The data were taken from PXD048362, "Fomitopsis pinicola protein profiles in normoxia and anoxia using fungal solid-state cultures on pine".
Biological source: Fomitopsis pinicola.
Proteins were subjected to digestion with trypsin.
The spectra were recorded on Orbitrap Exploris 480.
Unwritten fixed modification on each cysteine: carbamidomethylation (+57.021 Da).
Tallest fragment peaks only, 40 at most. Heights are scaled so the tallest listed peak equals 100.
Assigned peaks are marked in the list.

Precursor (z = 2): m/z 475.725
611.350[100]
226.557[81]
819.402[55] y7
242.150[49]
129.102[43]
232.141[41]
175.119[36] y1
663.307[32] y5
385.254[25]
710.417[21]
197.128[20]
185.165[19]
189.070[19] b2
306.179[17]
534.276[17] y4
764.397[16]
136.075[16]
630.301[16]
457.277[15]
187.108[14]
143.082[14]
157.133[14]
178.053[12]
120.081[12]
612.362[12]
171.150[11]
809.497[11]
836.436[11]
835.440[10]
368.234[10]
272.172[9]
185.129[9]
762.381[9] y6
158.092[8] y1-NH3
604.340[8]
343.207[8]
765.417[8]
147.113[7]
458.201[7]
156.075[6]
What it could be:
1. MGVEEMVR (confidence 0.99)
PTMs: none; Chemical formula: C38H67N11O13S2; Calculated mass: 949.4361 Da; Explained intensity: 21%; Observed mass: 949.435 Da
Further peaks fit a co-eluting peptide: AAVVPEPLR (2+, m/z 476.28): b2 143.082, b3 242.150, y3 385.254, y5 611.350, y6 710.417